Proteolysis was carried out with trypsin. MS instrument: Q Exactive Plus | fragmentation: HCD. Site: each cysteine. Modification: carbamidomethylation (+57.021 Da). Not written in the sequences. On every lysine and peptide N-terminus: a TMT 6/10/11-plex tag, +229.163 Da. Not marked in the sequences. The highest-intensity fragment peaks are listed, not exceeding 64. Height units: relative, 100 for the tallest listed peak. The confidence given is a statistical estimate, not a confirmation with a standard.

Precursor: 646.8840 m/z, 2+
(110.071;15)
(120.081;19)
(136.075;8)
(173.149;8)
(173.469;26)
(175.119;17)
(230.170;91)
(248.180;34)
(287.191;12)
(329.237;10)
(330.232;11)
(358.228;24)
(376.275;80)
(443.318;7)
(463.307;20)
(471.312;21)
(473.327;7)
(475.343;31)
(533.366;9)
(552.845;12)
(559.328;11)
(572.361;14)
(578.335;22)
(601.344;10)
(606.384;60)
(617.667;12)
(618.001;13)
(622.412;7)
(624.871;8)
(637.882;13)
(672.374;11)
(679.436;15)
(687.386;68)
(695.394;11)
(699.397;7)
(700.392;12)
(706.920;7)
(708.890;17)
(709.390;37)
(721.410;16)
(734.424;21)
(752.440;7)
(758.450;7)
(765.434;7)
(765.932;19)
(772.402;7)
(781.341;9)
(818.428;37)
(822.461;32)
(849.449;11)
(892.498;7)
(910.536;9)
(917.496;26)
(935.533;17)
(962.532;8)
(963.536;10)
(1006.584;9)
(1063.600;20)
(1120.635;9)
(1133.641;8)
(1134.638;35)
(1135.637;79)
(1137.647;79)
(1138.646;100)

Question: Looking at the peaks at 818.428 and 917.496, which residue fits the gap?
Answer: A difference of 99.068 is observed; it matches valine (V), residue mass 99.068.

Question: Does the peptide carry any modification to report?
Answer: Yes, it is modified: deamidation on N5.

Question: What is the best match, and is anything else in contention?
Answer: GALTN[+0.9840]MVK - 99%

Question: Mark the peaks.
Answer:
mz,ion
376.275,y1+
475.343,y2+
606.384,y3+
721.410,y4+
822.461,y5+
935.533,y6+
1006.584,y7+
287.191,b1+
358.228,b2+
471.312,b3+
572.361,b4+
687.386,b5+
818.428,b6+
917.496,b7+
330.232,a2+
443.318,a3+
637.882,parent-H2O++
230.170,intact tag

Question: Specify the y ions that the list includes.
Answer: y1, y2, y3, y4, y5, y6 and y7.